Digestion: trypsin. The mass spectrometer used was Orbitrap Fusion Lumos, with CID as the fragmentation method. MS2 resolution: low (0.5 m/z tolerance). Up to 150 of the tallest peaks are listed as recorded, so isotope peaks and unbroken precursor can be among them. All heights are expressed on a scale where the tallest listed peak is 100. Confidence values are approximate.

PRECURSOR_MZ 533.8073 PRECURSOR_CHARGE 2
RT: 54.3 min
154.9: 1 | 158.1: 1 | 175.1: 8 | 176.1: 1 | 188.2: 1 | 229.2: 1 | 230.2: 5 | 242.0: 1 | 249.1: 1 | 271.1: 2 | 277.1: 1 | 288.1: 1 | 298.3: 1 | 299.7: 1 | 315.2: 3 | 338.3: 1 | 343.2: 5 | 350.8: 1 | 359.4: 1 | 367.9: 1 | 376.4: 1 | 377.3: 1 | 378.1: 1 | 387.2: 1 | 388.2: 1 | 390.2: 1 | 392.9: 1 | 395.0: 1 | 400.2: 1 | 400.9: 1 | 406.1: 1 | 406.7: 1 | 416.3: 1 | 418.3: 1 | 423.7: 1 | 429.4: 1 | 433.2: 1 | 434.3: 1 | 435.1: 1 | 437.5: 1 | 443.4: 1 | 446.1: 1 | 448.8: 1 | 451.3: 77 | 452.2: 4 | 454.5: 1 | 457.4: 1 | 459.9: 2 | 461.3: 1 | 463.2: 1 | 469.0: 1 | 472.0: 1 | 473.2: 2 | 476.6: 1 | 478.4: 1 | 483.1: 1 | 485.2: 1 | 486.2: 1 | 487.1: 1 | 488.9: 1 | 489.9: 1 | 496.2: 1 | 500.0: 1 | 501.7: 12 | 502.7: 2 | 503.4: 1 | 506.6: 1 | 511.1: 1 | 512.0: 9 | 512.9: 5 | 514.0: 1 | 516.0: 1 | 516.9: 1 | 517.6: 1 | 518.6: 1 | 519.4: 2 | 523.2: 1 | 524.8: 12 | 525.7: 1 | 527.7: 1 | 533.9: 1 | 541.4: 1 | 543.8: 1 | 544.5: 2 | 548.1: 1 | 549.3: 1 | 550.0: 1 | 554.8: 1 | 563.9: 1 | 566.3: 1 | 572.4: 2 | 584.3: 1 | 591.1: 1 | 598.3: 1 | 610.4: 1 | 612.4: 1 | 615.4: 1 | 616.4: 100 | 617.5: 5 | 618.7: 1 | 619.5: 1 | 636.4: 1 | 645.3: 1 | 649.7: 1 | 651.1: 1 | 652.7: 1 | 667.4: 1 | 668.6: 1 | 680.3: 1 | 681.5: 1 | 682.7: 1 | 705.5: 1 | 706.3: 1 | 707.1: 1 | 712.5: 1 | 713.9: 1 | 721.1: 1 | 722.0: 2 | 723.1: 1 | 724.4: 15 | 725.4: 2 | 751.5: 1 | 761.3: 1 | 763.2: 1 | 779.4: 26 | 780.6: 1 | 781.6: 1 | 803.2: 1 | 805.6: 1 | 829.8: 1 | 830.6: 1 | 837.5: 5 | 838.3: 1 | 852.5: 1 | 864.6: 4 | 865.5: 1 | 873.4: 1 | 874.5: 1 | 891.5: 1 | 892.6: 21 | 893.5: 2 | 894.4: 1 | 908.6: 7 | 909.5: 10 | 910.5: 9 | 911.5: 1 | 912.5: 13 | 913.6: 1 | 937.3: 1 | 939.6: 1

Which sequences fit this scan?
* [TMT6plex]-LGTDYIR (prob. 0.99)

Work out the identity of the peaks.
{"175.1": "y1", "451.3": "y3", "724.4": "y6", "343.2": "b1", "616.4": "b4", "779.4": "b5", "892.6": "b6", "315.2": "a1", "864.6": "a6", "524.8": "prec-18(2+)", "452.2": "y3 iso1", "617.5": "b4 iso1", "725.4": "y6 iso1", "780.6": "b5 iso1", "893.5": "b6 iso1"}

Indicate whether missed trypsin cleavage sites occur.
Count: 0.

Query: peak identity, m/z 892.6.
m/z 892.6 is labelled b6, which refers to the first 6 residues (LGTDYI), charge 1+.